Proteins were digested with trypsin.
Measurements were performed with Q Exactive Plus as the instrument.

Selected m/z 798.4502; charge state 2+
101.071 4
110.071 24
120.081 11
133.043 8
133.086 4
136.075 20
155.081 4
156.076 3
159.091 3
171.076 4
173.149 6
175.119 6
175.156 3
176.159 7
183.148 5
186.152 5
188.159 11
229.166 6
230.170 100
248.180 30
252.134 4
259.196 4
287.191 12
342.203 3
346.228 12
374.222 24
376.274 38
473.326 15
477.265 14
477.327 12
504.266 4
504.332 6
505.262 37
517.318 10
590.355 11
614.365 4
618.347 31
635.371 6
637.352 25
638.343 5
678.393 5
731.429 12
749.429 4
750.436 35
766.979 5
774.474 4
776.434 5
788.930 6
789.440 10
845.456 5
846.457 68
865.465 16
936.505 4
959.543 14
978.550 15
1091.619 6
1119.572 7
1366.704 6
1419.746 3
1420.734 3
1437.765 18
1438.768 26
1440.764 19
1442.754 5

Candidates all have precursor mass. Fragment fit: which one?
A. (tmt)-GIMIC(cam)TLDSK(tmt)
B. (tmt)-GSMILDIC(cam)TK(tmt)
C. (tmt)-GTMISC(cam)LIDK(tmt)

B fits best.

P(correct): 99%
Peak identities: immonium C(cam) 133.043; whole tag 230.170; a1 259.196; b1 287.191; ILD internal 342.203; a2 346.228; b2 374.222; y1 376.274; a3 477.265; y2 477.327; b3 505.262; a4 590.355; b4 618.347; y3 637.352; b5 731.429; y4 750.436; precursor-H2O 2+ 789.440; b6 846.457; y5 865.465; b7 959.543; y6 978.550; y7 1091.619; b8 1119.572